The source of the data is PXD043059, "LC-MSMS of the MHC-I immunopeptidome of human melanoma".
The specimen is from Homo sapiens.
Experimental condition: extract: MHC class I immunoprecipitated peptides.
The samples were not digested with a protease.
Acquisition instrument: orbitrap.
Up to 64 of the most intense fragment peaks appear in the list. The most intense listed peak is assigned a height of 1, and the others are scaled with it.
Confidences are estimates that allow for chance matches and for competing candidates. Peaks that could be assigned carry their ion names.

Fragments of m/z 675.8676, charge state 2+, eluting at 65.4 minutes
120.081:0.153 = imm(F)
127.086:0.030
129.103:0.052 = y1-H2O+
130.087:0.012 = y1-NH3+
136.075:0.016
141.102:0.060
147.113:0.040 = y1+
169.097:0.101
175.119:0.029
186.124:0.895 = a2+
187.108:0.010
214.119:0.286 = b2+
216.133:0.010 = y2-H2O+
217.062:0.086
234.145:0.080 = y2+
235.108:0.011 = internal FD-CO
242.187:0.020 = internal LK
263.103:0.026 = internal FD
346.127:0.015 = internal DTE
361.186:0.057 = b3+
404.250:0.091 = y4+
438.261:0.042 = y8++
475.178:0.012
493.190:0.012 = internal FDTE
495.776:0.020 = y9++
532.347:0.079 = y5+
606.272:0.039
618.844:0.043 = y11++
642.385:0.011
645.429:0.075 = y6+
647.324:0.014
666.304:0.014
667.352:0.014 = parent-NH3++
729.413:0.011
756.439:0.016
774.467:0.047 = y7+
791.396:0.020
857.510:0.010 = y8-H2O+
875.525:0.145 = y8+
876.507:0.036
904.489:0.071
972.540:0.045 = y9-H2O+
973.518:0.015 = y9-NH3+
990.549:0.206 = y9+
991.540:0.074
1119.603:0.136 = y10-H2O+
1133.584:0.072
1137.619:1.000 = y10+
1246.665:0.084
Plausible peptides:
#1 NVFDTELKGLSK	0.99
Mods: none | Formula: C60H99N15O20 | Precursor error: +1.2 ppm | Source protein: Sarcoplasmic/endoplasmic reticulum calcium ATPase 2 (ATP2A2, P16615) | Position in protein: 453-464